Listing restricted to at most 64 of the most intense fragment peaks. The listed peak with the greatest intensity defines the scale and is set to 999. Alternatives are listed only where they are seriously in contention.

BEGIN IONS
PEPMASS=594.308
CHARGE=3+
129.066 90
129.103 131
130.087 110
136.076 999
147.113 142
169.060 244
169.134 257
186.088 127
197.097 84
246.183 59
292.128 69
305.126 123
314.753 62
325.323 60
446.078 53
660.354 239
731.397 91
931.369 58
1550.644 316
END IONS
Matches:
- GQYTPVGAYLAGDEIVK, highly likely
Modifications: none
Formula: C81H125N19O26
Matched intensity: 69%
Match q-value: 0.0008
From protein: Pyruvate carboxylase (SMACR_05967, A0A8S8ZUM7)
Position in protein: 75-91
Taxon: Sordaria macrospora
Observed mass: 1779.902 Da
Order not fixed by the main ion series: G1-Q2, Y3-L10, G12-I15
Fragment annotation: 129.066 (internal GA) | 129.103 (y(1)-H2O) | 130.087 (y(1)-NH3) | 136.076 (imm. Y) | 147.113 (y(1)) | 169.060 (b(2)-NH3) | 186.088 (b(2)) | 246.183 (y(2)) | 292.128 (internal QY) | 660.354 (y(6)) | 731.397 (y(7))

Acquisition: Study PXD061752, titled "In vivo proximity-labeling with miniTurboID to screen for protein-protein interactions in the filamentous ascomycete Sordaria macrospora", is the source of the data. Sample species: Sordaria macrospora. Proximity labeling (BioID) with a smaller miniTurboID biotin ligase was tested in the filamentous fungus Sordaria macrospora, using the STRIPAK interactor SCI1 as bait. Strains expressing SCI1-TurboID, SCI1-miniTurboID (complementing a sci1 deletion) or free TurboID (control) were grown in three biological replicates, and biotinylated proteins were enriched and identified by label-free LC-MS. Sample details: material: mycelium, biotin affinity-enriched proteins; medium: Biomalt maize medium. For digestion, trypsin was used. MS/MS acquired on Q Exactive HF. The peak lists were processed by MaxQuant, which moves fragments of known charge to their 1+ m/z.